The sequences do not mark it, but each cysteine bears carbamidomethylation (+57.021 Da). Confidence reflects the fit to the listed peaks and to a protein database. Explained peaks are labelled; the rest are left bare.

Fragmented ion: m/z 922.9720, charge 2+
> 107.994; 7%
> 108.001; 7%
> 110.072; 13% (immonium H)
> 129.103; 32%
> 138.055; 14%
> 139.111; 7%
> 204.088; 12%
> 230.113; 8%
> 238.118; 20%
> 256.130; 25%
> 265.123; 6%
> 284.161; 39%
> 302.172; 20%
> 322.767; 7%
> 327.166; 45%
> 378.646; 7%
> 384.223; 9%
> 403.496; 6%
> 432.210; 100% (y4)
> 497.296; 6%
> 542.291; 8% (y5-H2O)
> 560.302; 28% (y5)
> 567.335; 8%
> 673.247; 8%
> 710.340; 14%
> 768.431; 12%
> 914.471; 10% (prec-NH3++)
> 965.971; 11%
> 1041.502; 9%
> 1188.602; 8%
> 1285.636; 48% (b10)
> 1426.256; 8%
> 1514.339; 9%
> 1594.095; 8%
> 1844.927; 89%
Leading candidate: VRILNCQTHYKTPTN - toss-up, 60%
Precursor neutral mass: 1843.929 Da

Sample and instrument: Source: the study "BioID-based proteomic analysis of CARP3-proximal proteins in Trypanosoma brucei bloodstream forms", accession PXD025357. Organism of origin: Trypanosoma brucei. Conditions of this sample: material: cells; time: bloodstream form. Digest: trypsin. Instrument = Q Exactive. Multiply charged fragments may be listed at their singly charged m/z, since the data were charge-deconvoluted.